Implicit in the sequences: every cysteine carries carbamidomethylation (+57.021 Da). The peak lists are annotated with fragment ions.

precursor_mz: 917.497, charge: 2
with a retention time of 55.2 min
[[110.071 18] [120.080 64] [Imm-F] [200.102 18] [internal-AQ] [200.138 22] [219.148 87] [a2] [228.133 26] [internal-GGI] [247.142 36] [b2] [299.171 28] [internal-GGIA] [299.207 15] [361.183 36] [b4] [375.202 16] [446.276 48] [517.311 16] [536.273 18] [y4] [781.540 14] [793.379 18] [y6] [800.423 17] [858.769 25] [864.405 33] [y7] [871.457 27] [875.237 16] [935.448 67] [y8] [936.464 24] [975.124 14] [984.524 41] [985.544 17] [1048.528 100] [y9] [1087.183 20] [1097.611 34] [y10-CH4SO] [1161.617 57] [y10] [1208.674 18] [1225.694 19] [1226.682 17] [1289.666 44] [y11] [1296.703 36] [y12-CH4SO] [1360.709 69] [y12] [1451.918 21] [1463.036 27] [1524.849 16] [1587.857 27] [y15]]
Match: FVGGIAQIIAAQEEM[+15.9949]LK
Conf.: 0.99
Formula: C82H136N20O25S | Calculated mass: 1832.9706 Da | Precursor neutral mass: 1832.979 Da

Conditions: Sample source (organism): Homo sapiens. The protein sample was treated with trypsin for digestion. Note that fragmentation was by HCD.